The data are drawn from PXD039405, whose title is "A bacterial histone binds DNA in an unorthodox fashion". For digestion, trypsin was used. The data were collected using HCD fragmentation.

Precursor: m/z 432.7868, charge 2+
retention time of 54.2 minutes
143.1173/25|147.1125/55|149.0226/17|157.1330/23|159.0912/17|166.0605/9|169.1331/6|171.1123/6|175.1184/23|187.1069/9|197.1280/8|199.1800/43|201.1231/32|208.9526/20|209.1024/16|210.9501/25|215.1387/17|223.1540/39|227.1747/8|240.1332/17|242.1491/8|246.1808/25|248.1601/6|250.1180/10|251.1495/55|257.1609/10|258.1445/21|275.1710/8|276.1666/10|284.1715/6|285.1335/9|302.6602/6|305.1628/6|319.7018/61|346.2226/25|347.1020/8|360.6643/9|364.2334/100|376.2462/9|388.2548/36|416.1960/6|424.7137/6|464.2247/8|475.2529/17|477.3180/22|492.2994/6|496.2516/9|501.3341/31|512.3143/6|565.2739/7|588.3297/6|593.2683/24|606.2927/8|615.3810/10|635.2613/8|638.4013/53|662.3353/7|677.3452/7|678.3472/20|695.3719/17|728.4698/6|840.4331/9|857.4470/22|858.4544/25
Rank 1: LLHIIQK
Est. probability: 99%
Precursor mass error: -0.3 ppm | Bonds covered: 6 of 6 | Measured neutral mass: 863.559 Da | Order not shown by the fragments: none
Interpreted peaks: 147.1125 -> y1, 199.1800 -> a2, 227.1747 -> b2, 257.1609 -> y2-18, 258.1445 -> y2-17, 275.1710 -> y2, 319.7018 -> y5^2, 346.2226 -> b3-18, 364.2334 -> b3, 376.2462 -> y6^2, 388.2548 -> y3, 477.3180 -> b4, 501.3341 -> y4, 638.4013 -> y5